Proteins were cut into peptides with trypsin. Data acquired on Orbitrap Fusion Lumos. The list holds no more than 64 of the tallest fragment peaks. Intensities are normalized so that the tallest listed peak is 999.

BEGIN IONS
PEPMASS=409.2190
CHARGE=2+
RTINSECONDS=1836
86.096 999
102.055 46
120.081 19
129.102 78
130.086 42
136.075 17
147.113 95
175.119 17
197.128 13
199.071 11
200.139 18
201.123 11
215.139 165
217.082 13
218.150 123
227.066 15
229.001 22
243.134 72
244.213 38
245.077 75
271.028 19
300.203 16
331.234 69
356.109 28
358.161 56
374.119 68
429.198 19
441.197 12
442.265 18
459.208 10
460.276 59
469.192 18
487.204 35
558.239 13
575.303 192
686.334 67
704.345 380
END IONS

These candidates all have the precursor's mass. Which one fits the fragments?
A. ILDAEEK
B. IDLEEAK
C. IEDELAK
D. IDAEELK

IEDELAK, labeled C. Series b and y, matched ions: 2 for A, 3 for B, 9 for C and 4 for D.

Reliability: high
Peak identities: 86.096 (imm. L/I) | 102.055 (imm. E) | 129.102 (y1-H2O) | 130.086 (y1-NH3) | 147.113 (y1) | 200.139 (y2-H2O) | 201.123 (y2-NH3) | 215.139 (a2) | 217.082 (int ED-CO) | 218.150 (y2) | 227.066 (int ED-H2O) | 243.134 (b2) | 245.077 (int ED) | 331.234 (y3) | 356.109 (int EDE-H2O) | 358.161 (b3) | 374.119 (int EDE) | 429.198 (int DELA) | 442.265 (y4-H2O) | 459.208 (a4) | 460.276 (y4) | 469.192 (b4-H2O) | 487.204 (b4) | 575.303 (y5) | 686.334 (y6-H2O) | 704.345 (y6)